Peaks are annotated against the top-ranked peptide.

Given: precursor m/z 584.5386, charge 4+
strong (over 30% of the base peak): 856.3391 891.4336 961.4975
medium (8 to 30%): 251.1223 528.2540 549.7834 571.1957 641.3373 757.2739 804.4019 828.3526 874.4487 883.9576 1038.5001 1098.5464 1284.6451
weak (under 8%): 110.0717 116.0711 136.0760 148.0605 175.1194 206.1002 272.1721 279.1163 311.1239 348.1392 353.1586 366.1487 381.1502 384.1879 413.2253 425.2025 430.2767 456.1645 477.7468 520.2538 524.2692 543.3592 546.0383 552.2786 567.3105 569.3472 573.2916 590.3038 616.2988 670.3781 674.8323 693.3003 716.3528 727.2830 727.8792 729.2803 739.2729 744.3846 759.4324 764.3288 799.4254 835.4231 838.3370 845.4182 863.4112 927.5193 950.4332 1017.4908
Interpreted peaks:
| m/z | ion |
|---|---|
| 175.1194 | y1 |
| 430.2767 | y4 |
| 543.3592 | y5 |
| 759.4324 | y7 |
| 874.4487 | y8 |
| 961.4975 | y9 |
| 1098.5464 | y10 |
| 549.7834 | y10 2+ |
| 1284.6451 | y12 |
| 727.8792 | y14 2+ |
| 835.4231 | y16 2+ |
| 883.9576 | y17 2+ |
| 716.3528 | y21 3+ |
| 590.3038 | y11-H2O 2+ |
| 381.1502 | internal-GGEH |
| 384.1879 | internal-PSQA |
| 110.0717 | imm. H |
Peptide candidates:
  STGGEHPSQAVSVHSDSELAALR | secure
Modified residues: none; Calculated monoisotopic mass: 2334.1200 Da; Precursor mass error: +2.3 ppm; Matched intensity: 27%; Bonds covered: 12 of 22; Organism: Toxoplasma gondii; Order taken from the database: S1-T2, G3-H6, S8-Q9, A10-V11, S12-V13, S17-E18, A20-L22
Looks chimeric with: MFSYIDTHR, charge 2, m/z 585.28; its peaks: b2 279.1163, b3 366.1487, y3 413.2253, y4 528.2540, y5 641.3373, y6 804.4019, y7 891.4336, y8 1038.5001

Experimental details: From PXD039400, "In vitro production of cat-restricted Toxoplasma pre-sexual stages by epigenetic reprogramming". The study covers Homo sapiens and Toxoplasma gondii RH. Sample details: strain: RH AP2XII-1 mAID / AP2XI-2 mAID; material: infected human foreskin fibroblast cells; genotype: AP2XII-1 and AP2XI-2 conditional double knockdown (auxin-inducible degron); treatment: indole-3-acetic acid (AP2 depletion); time: 48 h; medium: DMEM with 10% fetal bovine serum. Proteolysis was carried out with trypsin. What were the spectra measured on? Q Exactive HF.